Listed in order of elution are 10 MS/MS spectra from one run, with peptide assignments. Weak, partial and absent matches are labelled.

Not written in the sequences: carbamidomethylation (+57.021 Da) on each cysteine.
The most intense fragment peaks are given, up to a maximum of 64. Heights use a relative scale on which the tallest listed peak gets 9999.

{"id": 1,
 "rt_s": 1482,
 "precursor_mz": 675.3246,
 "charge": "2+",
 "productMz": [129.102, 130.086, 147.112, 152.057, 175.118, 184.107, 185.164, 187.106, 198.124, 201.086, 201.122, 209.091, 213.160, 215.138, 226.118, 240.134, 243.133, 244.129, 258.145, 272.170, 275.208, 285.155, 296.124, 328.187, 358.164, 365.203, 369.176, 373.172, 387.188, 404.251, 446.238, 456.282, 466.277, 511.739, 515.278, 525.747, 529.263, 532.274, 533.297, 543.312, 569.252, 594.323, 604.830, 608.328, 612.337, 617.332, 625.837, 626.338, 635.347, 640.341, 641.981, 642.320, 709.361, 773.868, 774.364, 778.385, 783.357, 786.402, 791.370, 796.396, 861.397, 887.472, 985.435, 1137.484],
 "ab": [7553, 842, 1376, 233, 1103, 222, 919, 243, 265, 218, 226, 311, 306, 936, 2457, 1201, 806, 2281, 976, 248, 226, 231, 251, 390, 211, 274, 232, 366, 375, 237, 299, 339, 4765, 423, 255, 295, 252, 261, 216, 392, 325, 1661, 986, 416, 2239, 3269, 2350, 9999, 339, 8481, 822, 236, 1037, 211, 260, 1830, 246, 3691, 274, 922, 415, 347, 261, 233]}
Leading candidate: VLDKSS[Phospho]PPPSSR
Confidence: 98%
Alternatives: -
Precursor error: -3.1 ppm | Share of listed intensity explained: 37%
Assigned peaks: 175.12 is y1; 185.16 is a2; 213.16 is b2; 328.19 is b3; 369.18 is internal PPSS; 446.24 is y4; 456.28 is b4; 511.74 is y9^2+; 543.31 is b5; 569.25 is y10^2+; 612.34 is b6-H3PO4; 626.34 is prec-H3PO4^2+; 640.34 is y6; 709.36 is y7-H3PO4; 796.40 is y8-H3PO4; 1137.48 is y10

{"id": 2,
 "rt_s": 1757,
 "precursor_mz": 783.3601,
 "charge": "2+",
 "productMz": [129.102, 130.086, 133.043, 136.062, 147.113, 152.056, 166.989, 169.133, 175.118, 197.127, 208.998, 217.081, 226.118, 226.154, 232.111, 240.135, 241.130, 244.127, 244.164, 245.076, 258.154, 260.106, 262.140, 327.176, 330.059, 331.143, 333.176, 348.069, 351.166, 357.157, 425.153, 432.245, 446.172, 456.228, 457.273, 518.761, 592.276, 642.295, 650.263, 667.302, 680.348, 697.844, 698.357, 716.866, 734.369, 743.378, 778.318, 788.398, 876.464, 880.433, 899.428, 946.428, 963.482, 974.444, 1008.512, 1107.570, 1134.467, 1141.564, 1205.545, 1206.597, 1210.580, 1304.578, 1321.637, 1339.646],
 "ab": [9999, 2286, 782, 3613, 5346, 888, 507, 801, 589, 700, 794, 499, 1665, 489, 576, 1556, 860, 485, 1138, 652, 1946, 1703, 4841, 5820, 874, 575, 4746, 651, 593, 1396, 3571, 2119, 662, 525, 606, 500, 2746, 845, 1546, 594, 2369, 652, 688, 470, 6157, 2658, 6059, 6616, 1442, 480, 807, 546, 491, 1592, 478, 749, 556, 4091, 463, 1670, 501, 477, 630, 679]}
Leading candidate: TRS[Phospho]PQQPVCVADK
Confidence: 99%
Alternatives: -
Precursor error: -0.8 ppm | Share of listed intensity explained: 80%
Assigned peaks: 129.10 is y1-H2O; 130.09 is y1-NH3; 133.04 is imm(C(cam)); 147.11 is y1; 169.13 is internal PV-CO; 197.13 is internal PV; 226.12 is internal PQ; 232.11 is internal VC-CO; 241.13 is b2-NH3; 244.13 is y2-H2O; 258.15 is b2; 260.11 is internal VC; 262.14 is y2; 327.18 is b3-H3PO4; 331.14 is internal CVA; 333.18 is y3; 357.16 is internal PVC; 425.15 is b3; 432.25 is y4; 446.17 is internal CVAD; 456.23 is internal PVCV; 592.28 is y5; 642.30 is internal PVCVAD; 650.26 is b5; 680.35 is b6-H3PO4; 734.37 is prec-H3PO4^2+; 778.32 is b6; 788.40 is y7; 876.46 is b8-H3PO4; 899.43 is y8-NH3; 974.44 is b8; 1134.47 is b9; 1141.56 is y10; 1206.60 is b11-H3PO4; 1210.58 is y11-H3PO4; 1304.58 is b11; 1321.64 is b12-H3PO4

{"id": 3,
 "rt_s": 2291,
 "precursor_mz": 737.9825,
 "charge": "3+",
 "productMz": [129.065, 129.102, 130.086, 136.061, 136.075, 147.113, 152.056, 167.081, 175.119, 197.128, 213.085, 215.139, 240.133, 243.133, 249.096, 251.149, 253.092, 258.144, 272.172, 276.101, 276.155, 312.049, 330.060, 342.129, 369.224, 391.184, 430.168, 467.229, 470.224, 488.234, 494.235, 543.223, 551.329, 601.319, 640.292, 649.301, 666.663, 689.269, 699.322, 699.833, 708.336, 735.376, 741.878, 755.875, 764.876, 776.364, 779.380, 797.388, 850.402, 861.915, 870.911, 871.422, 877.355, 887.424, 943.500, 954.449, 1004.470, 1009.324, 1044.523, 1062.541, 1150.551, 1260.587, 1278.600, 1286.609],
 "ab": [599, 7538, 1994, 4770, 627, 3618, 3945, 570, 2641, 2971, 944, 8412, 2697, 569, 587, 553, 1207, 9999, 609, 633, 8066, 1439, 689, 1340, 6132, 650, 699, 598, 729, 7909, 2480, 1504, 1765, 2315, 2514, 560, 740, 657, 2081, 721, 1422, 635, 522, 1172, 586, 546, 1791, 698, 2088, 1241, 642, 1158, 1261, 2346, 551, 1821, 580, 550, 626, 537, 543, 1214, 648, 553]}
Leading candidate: EIS[Phospho]QSRNPS[Phospho]VSEHLPDEK
Confidence: 45%
Alternatives: EISQS[Phospho]RNPS[Phospho]VSEHLPDEK - 30%; EIS[Phospho]QS[Phospho]RNPSVSEHLPDEK - 15%
Assigned peaks (best match): 129.10 is y1-H2O; 130.09 is y1-NH3; 147.11 is y1; 213.09 is internal PD; 215.14 is a2; 243.13 is b2; 251.15 is internal HL; 258.14 is y2-H2O; 276.16 is y2; 342.13 is internal PDE; 391.18 is y3; 470.22 is y4-H2O; 488.23 is y4; 601.32 is y5; 797.39 is b7-H3PO4; 877.36 is b7-H2O; 954.45 is y8

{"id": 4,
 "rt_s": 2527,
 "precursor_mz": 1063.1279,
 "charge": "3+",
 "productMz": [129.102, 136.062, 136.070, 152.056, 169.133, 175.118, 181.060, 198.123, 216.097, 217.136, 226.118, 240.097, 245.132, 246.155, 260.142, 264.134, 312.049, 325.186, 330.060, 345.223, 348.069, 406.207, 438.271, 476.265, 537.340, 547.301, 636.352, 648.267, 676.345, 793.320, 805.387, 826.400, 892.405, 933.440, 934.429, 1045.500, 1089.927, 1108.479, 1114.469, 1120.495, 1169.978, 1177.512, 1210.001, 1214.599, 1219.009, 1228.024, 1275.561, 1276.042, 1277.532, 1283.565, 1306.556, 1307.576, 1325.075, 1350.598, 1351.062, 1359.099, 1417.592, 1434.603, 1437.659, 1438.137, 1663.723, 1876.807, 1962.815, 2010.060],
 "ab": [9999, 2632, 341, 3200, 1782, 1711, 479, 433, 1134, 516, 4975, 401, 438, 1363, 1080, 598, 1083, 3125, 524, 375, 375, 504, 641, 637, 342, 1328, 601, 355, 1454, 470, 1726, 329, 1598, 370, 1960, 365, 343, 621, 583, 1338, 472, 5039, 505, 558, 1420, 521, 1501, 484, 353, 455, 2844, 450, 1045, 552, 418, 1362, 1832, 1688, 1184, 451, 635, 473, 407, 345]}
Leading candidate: LMKPPS[Phospho]PEHQSPDTQQEGGEEEEAMVAR
Confidence: 90%
Alternatives: LMKPPSPEHQS[Phospho]PDTQQEGGEEEEAMVAR - 10%
Precursor error: -0.5 ppm | Share of listed intensity explained: 42%
Assigned peaks (best match): 175.12 is y1; 216.10 is internal QS; 217.14 is a2; 245.13 is b2; 246.16 is y2; 260.14 is internal MK; 345.22 is y3; 476.27 is y4; 547.30 is y5; 636.35 is b6-H3PO4; 676.35 is y6; 805.39 is y7; 934.43 is y8; 1114.47 is y20^2+; 1120.50 is y10; 1177.51 is y11; 1214.60 is b11-H3PO4; 1219.01 is y22-NH3^2+; 1306.56 is y12; 1307.58 is b24-H3PO4^2+; 1359.10 is y25-H3PO4^2+; 1417.59 is y13-NH3; 1434.60 is y13; 1663.72 is y15; 1962.82 is y18

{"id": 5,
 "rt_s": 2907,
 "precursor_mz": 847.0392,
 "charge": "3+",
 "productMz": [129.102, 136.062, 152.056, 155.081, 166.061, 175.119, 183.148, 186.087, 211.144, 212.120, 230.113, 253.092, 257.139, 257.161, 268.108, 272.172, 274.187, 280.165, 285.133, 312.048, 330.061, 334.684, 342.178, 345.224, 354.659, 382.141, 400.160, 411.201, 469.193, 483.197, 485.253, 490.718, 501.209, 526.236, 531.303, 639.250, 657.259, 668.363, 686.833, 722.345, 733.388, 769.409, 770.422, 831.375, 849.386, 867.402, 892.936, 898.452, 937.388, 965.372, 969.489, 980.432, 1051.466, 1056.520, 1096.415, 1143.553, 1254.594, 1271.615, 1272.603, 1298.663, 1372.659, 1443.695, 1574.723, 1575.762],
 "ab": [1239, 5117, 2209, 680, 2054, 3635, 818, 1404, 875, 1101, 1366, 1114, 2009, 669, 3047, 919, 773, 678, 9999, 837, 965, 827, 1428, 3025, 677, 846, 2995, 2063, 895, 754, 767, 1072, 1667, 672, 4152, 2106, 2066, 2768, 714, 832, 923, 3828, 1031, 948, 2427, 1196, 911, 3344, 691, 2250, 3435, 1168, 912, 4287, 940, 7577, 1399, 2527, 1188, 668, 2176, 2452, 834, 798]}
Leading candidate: FHDTSS[Phospho]PLMATQSSAETHWAVR
Confidence: 70%
Alternatives: FHDTS[Phospho]SPLMATQSSAETHWAVR - 25%
Assigned peaks (best match): 175.12 is y1; 183.15 is internal PL-CO; 211.14 is internal PL; 230.11 is internal TQ; 253.09 is internal HD; 257.14 is a2; 257.16 is y2-NH3; 274.19 is y2; 285.13 is b2; 334.68 is y5^2+; 345.22 is y3; 400.16 is b3; 485.25 is y8^2+; 501.21 is b4; 531.30 is y4; 657.26 is b6-H3PO4; 668.36 is y5; 686.83 is y12^2+; 722.35 is y13^2+; 769.41 is y6; 867.40 is b8-H3PO4; 892.94 is y16^2+; 898.45 is y7; 965.37 is b8; 969.49 is y8; 1056.52 is y9; 1096.42 is b9; 1143.55 is y10; 1254.59 is y11-NH3; 1271.62 is y11; 1372.66 is y12; 1443.70 is y13; 1574.72 is y14

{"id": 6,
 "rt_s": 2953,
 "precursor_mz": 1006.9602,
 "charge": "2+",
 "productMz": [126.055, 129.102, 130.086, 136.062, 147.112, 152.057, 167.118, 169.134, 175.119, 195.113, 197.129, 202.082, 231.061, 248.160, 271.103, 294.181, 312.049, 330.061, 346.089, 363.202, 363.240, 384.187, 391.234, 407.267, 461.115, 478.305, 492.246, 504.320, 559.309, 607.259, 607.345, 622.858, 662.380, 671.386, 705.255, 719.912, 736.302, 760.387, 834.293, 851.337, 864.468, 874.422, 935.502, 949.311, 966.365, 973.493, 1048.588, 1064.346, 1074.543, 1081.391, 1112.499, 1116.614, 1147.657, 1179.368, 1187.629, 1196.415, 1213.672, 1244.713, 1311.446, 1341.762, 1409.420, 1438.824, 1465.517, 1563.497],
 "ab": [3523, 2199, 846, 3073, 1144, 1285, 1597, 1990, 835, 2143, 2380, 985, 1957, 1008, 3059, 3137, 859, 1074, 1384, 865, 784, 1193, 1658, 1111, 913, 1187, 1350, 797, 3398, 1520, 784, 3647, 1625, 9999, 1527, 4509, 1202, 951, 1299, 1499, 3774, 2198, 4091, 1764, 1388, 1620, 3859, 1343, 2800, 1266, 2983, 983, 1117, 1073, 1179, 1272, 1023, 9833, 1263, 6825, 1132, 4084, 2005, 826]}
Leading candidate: SNS[Phospho]LSEQLTVNSNPDTVK
Confidence: 40%
Alternatives: SNSLS[Phospho]EQLTVNSNPDTVK - 40%; S[Phospho]NSLSEQLTVNSNPDTVK - 10%
Assigned peaks (best match): 129.10 is y1-H2O; 130.09 is y1-NH3; 147.11 is y1; 202.08 is b2; 271.10 is b3-H3PO4; 384.19 is b4-H3PO4; 559.31 is y5; 760.39 is y7; 874.42 is y8; 973.49 is y9; 1074.54 is y10; 1187.63 is y11

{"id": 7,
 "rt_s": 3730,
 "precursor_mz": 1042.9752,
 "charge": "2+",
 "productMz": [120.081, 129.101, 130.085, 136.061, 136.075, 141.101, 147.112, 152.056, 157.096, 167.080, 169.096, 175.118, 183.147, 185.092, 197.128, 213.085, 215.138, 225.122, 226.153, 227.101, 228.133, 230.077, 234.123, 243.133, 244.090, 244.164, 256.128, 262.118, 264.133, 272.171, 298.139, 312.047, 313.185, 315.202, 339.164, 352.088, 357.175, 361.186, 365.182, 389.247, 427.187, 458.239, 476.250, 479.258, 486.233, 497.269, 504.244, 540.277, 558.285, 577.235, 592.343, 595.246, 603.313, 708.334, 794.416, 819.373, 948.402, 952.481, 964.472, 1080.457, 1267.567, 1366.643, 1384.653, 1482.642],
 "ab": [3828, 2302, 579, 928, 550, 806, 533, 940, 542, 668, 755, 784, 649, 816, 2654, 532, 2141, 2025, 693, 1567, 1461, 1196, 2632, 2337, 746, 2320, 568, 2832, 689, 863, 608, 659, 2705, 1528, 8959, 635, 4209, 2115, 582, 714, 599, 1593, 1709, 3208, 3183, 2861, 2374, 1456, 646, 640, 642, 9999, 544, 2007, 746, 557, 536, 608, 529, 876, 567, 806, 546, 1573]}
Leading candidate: ELNFVTDSVDQELPSS[Phospho]PK
Confidence: 95%
Alternatives: -
Precursor error: +0.4 ppm | Share of listed intensity explained: 71%
Assigned peaks: 120.08 is imm(F); 129.10 is y1-H2O; 130.09 is y1-NH3; 147.11 is y1; 157.10 is internal PS-CO; 167.08 is internal PS-H2O; 185.09 is internal PS; 215.14 is a2; 225.12 is b2-H2O; 226.15 is y2-H2O; 228.13 is internal LN; 234.12 is internal NF-CO; 243.13 is b2; 244.09 is internal DQ; 244.16 is y2; 262.12 is internal NF; 313.19 is y3-H3PO4; 339.16 is b3-H2O; 352.09 is internal PSS[Phospho]; 357.18 is b3; 361.19 is internal NFV; 476.25 is a4; 486.23 is b4-H2O; 497.27 is y5-H3PO4; 504.24 is b4; 577.24 is y5-H2O; 595.25 is y5; 603.31 is b5; 708.33 is y6; 948.40 is y8-NH3; 1080.46 is y9; 1384.65 is y13-H3PO4; 1482.64 is y13

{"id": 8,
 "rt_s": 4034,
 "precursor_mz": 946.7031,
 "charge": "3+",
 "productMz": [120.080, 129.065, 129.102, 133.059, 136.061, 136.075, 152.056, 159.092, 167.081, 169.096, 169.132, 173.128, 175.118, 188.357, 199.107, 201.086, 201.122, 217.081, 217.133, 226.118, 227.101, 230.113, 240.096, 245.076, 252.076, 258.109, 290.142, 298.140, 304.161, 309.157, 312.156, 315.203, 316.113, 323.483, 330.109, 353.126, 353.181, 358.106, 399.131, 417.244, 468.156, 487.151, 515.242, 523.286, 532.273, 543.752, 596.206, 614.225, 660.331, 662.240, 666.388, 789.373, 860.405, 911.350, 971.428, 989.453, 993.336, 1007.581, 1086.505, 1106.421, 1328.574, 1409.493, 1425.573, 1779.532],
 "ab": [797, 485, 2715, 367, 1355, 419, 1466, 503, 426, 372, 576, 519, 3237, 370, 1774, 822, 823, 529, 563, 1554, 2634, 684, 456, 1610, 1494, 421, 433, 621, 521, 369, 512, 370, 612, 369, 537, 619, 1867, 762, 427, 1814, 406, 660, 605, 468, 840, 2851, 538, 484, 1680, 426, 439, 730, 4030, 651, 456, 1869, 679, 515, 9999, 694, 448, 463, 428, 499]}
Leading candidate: [Gln->pyro-Glu]-QSMS[Phospho]SQS[Phospho]LDKAAEDMPEAEQDLER
Confidence: 60%
Alternatives: [Gln->pyro-Glu]-QSMSS[Phospho]QS[Phospho]LDKAAEDMPEAEQDLER - 25%; [Gln->pyro-Glu]-QS[Phospho]MSSQS[Phospho]LDKAAEDMPEAEQDLER - 10%
Assigned peaks (best match): 175.12 is y1; 199.11 is internal PE-CO; 201.09 is internal AE; 217.08 is internal ED-CO; 227.10 is internal PE; 230.11 is internal EQ-CO; 240.10 is internal EQ-H2O; 245.08 is internal ED; 258.11 is internal EQ; 298.14 is internal PEA; 304.16 is y2; 316.11 is internal AED; 330.11 is b3; 399.13 is b4-H3PO4; 417.24 is y3; 515.24 is y4-NH3; 532.27 is y4; 543.75 is y9^2+; 614.23 is b6-H3PO4; 660.33 is y5; 789.37 is y6; 860.41 is y7; 971.43 is y8-H2O; 989.45 is y8; 1086.51 is y9

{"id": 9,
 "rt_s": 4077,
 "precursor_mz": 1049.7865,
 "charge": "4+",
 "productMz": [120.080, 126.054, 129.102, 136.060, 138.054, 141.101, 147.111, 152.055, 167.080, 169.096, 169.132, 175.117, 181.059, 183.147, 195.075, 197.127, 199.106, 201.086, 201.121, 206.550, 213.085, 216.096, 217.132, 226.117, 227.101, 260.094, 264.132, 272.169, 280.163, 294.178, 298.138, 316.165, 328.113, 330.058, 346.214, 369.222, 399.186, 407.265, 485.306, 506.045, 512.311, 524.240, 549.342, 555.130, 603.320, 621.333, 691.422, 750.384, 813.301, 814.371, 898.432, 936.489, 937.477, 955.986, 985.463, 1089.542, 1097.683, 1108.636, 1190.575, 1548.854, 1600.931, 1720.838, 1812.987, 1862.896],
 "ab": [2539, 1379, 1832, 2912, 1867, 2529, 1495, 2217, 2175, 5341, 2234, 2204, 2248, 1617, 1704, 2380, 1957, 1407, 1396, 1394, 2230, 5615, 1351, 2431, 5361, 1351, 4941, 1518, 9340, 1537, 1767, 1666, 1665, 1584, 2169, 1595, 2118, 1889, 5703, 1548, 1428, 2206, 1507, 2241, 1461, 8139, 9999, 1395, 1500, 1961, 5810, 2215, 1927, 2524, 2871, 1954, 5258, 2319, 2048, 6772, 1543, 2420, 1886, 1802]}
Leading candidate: SQPEPAET[Phospho]PSTLLPAFPQGPLQPPSPPPCPPVIPPKPPR
Confidence: 40%
Alternatives: SQPEPAETPS[Phospho]TLLPAFPQGPLQPPSPPPCPPVIPPKPPR - 10%
Assigned peaks (best match): 120.08 is imm(F); 175.12 is y1; 216.10 is b2; 272.17 is y2; 294.18 is internal PPV; 298.14 is internal EPA; 316.17 is internal PAF; 346.21 is y6^2+; 369.22 is y3; 407.27 is internal PPVI; 549.34 is y10^2+; 621.33 is internal PQGPLQ; 691.42 is y6; 1097.68 is y10; 1548.85 is y14; 1812.99 is y17-NH3

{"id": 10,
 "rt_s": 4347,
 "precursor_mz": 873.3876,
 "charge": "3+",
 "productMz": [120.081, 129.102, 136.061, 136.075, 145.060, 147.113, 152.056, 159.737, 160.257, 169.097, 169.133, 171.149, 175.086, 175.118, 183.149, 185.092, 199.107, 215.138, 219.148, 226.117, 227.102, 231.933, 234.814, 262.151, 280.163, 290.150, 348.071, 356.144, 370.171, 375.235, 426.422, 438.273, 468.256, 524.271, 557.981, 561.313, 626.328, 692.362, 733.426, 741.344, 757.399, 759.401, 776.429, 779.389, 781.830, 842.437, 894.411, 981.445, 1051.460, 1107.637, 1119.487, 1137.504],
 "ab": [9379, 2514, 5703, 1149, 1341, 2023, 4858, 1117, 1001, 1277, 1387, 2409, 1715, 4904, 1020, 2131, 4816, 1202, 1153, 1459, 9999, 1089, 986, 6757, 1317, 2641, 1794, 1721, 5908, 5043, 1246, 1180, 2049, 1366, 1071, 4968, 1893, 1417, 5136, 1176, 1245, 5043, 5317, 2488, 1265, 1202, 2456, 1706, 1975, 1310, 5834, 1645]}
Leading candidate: VVEGMQLALPEESSS[Phospho]SDSMWLSR
Confidence: 45%
Alternatives: VVEGMQLALPEESS[Phospho]SSDSMWLSR - 35%; VVEGMQLALPEES[Phospho]SSSDSMWLSR - 10%
Assigned peaks (best match): 171.15 is a2; 175.12 is y1; 262.15 is y2; 356.14 is internal PEE; 375.24 is y3; 561.31 is y4; 692.36 is y5; 757.40 is b7; 779.39 is y6; 894.41 is y7; 981.45 is y8; 1137.50 is y10-H3PO4

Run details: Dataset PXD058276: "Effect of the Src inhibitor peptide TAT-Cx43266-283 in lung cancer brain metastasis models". The sample was prepared from Mus musculus. The study tests whether the Src inhibitor peptide TAT-Cx43266-283 acts against lung cancer brain metastasis, using cancer stem cells from the murine LLC lung cancer line in vitro and as intracranial implants in immunocompetent mice. Phosphoproteomics of cells or brain tumour tissue was used to find signalling pathways changed by the peptide. Lysis in 8 M urea/HEPES with phosphatase inhibitors, reduction with DTT, alkylation with iodoacetamide, immobilized trypsin digestion, AssayMAP Bravo desalting and TiO2 phosphopeptide enrichment; LC-MS/MS on a Q Exactive. Sample details: extract: phosphopeptides (titanium dioxide enrichment). The proteins were cleaved with trypsin. The instrument used was Q Exactive.